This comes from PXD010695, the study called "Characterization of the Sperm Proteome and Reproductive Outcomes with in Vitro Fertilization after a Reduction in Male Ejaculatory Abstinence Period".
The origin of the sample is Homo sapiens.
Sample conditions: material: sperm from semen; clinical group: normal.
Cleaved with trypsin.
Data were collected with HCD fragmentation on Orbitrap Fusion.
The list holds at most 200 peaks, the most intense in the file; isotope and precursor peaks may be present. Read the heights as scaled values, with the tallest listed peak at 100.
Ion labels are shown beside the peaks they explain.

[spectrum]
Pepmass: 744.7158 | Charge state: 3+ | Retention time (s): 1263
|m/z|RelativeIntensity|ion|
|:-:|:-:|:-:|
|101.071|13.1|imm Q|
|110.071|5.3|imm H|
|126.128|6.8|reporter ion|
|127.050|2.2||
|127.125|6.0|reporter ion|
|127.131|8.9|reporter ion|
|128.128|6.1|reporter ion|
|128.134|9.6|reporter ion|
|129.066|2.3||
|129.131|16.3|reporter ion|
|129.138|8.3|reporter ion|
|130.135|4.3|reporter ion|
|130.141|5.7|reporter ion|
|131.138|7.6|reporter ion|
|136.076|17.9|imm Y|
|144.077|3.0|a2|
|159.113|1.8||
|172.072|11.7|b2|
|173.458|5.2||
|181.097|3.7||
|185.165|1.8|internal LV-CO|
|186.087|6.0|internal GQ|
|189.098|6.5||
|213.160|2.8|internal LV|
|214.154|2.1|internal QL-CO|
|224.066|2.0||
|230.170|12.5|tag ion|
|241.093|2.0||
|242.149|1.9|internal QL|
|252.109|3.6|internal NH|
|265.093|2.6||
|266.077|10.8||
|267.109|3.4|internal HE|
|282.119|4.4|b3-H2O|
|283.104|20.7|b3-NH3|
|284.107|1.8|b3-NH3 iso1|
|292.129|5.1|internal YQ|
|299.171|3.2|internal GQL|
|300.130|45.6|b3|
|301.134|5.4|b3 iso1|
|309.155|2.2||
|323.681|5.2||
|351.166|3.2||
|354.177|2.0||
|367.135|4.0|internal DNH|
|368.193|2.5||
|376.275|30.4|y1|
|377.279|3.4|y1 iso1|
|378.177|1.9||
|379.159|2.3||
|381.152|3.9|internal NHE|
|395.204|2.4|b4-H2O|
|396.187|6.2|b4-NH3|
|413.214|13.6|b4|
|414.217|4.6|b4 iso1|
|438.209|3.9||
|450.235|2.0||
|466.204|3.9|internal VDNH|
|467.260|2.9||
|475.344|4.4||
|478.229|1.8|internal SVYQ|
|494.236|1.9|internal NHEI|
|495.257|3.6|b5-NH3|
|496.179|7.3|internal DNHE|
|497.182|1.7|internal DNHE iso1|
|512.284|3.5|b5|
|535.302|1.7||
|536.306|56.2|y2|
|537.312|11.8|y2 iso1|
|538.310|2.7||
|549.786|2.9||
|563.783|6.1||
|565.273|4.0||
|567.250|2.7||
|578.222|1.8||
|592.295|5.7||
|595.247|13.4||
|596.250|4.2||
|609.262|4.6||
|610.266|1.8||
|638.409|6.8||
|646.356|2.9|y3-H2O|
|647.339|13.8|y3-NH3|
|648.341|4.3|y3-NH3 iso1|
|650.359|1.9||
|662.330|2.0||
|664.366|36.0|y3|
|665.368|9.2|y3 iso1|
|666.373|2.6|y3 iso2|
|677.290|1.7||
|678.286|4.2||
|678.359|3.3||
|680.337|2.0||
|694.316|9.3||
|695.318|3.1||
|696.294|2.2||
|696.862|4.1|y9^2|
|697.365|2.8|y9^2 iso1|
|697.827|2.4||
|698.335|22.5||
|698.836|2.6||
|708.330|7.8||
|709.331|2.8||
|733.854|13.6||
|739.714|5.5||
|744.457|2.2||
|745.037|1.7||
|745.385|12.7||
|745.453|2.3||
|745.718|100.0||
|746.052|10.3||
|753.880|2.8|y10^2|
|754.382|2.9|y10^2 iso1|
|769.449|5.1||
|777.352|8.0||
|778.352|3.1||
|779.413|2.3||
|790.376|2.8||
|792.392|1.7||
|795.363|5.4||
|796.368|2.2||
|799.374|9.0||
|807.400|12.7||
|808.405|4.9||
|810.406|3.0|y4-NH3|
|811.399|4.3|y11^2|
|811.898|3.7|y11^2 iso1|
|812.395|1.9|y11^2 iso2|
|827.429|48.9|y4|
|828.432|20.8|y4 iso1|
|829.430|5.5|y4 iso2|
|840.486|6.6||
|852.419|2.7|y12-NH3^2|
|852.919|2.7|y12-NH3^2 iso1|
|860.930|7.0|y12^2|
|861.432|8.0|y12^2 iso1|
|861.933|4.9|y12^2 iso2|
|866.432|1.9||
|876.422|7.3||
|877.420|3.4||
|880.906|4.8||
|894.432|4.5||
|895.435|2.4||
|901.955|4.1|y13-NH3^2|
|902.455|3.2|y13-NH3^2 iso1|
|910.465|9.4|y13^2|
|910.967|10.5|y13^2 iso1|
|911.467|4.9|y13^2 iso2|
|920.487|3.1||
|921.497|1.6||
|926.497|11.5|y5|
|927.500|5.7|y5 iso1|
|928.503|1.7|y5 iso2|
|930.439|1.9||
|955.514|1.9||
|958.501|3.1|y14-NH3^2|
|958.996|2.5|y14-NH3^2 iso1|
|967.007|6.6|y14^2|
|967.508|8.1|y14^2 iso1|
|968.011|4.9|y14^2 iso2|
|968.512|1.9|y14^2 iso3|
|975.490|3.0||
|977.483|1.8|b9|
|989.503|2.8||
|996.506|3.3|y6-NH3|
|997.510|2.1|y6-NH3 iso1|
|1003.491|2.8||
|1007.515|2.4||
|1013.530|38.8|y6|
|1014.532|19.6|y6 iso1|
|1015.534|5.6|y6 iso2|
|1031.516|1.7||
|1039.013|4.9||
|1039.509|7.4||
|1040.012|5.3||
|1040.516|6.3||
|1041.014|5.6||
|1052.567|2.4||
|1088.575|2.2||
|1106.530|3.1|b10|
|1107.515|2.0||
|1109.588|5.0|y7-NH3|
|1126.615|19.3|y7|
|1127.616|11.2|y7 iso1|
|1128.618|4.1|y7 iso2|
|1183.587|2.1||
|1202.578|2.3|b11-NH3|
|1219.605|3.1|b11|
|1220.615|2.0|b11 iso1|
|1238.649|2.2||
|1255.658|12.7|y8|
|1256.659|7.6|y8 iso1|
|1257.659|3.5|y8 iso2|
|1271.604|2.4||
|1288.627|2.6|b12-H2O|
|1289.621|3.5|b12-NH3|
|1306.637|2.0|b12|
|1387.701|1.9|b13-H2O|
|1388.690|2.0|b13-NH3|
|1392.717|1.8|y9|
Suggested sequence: NGQLVVDNHEISVYQC(cam)K(tmt)
Posterior probability: 99%
Close rivals: n/a
Monoisotopic mass: 2231.1208 Da
Mass error: +2.2 ppm
Intensity explained: 63%
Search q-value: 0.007
Protein match: Glyceraldehyde-3-phosphate dehydrogenase, testis-specific (GAPDHS, O14556)
Location: 135-151
Taxon: Homo sapiens
Precursor neutral mass: 2231.126 Da